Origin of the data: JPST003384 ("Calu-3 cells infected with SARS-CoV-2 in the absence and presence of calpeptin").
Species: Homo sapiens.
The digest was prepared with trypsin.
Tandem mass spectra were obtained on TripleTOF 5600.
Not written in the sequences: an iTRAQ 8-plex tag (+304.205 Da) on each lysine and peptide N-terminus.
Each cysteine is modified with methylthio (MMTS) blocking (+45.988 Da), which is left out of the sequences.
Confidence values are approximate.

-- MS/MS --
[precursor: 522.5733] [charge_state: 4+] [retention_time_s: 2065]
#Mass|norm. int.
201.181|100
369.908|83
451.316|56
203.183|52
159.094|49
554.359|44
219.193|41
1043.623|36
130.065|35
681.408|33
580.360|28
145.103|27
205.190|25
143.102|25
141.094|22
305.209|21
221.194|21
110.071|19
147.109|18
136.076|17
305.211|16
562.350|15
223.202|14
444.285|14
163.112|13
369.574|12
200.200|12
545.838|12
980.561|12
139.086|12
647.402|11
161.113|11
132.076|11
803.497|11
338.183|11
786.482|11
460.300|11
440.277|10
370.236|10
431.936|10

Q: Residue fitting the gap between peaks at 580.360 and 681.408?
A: Gap: 101.048 | Match: threonine (T) | Residue mass: 101.048

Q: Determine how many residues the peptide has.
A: A total of 9 residues.

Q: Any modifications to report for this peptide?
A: No modification to report.

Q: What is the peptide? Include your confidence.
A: RKVDWLTEK 0.99

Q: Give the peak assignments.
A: imm. W 159.094, tag ion 305.211, b_4+++ 369.908, b_5+++ 431.936, y_1 451.316, b_4-NH3++ 545.838, b_4++ 554.359, y_2-H2O 562.350, y_2 580.360, b_5++ 647.402, y_3 681.408, y_5 980.561

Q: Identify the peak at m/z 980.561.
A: The ion y_5 accounts for m/z 980.561: the last 5 residues (WLTEK), charge 1+.

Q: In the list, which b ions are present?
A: b4 and b5.